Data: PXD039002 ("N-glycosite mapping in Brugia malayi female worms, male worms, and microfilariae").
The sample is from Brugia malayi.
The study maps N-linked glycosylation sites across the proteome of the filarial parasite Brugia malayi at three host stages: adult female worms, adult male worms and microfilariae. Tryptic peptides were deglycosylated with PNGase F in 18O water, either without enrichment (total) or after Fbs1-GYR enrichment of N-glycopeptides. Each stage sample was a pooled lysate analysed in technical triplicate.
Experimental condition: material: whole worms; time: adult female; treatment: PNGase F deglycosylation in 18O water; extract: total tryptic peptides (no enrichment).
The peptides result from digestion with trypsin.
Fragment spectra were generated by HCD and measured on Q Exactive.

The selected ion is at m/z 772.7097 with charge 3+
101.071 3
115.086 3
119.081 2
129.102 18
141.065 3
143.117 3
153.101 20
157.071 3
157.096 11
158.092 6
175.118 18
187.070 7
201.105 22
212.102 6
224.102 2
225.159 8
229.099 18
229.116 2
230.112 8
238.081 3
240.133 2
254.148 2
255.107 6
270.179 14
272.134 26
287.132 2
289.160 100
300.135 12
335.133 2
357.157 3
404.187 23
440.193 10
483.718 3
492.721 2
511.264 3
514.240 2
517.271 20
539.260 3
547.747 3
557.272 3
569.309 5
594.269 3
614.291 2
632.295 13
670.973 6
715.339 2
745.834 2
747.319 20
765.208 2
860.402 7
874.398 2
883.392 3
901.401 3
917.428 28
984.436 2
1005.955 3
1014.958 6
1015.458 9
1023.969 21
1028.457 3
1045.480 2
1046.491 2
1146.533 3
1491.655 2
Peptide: GVIPMAGTVGEGTTQGLDDLN(+0.98)NR (prob. 0.98)
Mods: deamidation on N21
Precursor error: +0.4 ppm
Explained intensity: 81%
Species: Brugia malayi
Order not shown by the fragments: G1-V2, P4-A6, G7-V9, G10-T13
Peak identities: 101.071 Q immonium, 129.102 a2, 157.096 b2, 158.092 y1-NH3, 175.118 y1, 187.070 int GE, 201.105 int PM-CO, 212.102 int TQ-H2O, 229.099 int PM, 229.116 int LD, 230.112 int TQ, 270.179 b3, 272.134 y2-NH3, 287.132 int TQG, 289.160 y2, 300.135 int PMA, 357.157 int PMAG, 404.187 y3, 514.240 y9-H2O^2, 517.271 y4, 557.272 int PMAGTV, 569.309 b6, 614.291 y5-H2O, 632.295 y5, 745.834 y14^2, 747.319 y6, 860.402 y7, 874.398 y17^2, 901.401 y18-NH3^2, 917.428 y8, 1014.958 y20-H2O^2, 1015.458 y20-NH3^2, 1023.969 y20^2, 1028.457 y9-NH3, 1045.480 y9, 1046.491 y9 M+1, 1146.533 y10